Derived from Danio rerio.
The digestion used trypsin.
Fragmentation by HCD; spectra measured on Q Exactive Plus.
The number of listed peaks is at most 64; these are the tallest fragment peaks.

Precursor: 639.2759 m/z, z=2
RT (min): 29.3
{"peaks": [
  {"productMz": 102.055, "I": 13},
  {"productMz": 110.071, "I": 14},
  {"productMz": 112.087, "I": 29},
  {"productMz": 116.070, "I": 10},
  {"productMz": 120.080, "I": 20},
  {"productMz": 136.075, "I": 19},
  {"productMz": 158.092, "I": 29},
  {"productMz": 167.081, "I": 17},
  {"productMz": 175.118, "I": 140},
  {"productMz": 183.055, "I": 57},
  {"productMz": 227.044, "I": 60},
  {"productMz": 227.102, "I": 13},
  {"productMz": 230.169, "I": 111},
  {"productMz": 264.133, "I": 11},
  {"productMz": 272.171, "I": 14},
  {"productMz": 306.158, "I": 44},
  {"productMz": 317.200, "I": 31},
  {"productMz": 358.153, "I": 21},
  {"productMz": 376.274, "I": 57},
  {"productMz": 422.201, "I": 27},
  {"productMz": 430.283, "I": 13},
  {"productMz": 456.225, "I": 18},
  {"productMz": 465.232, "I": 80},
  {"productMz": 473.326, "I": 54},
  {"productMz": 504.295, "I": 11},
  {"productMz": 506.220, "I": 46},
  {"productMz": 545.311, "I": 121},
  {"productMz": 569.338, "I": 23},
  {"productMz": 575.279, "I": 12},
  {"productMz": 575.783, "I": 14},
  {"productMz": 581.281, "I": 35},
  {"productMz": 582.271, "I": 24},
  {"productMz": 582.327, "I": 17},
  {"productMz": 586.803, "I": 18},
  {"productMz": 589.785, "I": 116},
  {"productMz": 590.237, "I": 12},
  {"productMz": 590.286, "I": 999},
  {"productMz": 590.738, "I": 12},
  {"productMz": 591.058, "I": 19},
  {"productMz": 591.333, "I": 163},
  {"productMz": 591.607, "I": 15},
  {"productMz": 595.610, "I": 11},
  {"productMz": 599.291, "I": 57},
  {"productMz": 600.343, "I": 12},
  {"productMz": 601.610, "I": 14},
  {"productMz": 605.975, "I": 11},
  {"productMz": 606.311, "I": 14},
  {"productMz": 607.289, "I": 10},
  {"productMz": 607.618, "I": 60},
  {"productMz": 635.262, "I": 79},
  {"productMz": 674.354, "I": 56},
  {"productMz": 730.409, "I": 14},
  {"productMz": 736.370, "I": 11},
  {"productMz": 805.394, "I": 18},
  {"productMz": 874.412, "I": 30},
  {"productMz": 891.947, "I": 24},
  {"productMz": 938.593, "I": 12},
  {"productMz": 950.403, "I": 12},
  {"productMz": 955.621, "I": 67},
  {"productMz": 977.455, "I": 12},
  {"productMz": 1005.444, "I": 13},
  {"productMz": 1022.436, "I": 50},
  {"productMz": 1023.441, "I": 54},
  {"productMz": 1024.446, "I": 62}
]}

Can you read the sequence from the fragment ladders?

The 2+ precursor ion, m/z 639.2759, has neutral mass 1276.537 Da.

From a start of one proton (1.007), the b ions read from the N-terminal end:
b1 317.200: +316.193 = S with the terminal +229.16
b2 430.283: +113.083 = L/I
b3 545.311: +115.028 = D
b4 674.354: +129.043 = E
b5 805.394: +131.040 = M
Delta (MH+ - H2O - last b): 454.14 = a gap, left open

Sequence with mass gaps: (+229.16)-SLDEM[454.14 Da]. Leu and Ile weigh the same, so both are written L.

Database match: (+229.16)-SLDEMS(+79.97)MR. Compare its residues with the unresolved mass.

S(+79.97)MR weighs 454.140, for the gap of 454.14.
Total: 1276.540 Da calculated, 1276.537 Da from the precursor.

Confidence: 0.99
Assigned peaks:
102.06	imm E
112.09	imm R-NH3
158.09	y1-NH3
175.12	y1
230.17	tag ion
306.16	y2
317.20	b1
430.28	b2
506.22	y4-H3PO4
545.31	b3
590.29	p-H3PO4²⁺
635.26	y5-H3PO4
674.35	b4
805.39	b5
874.41	b6-H3PO4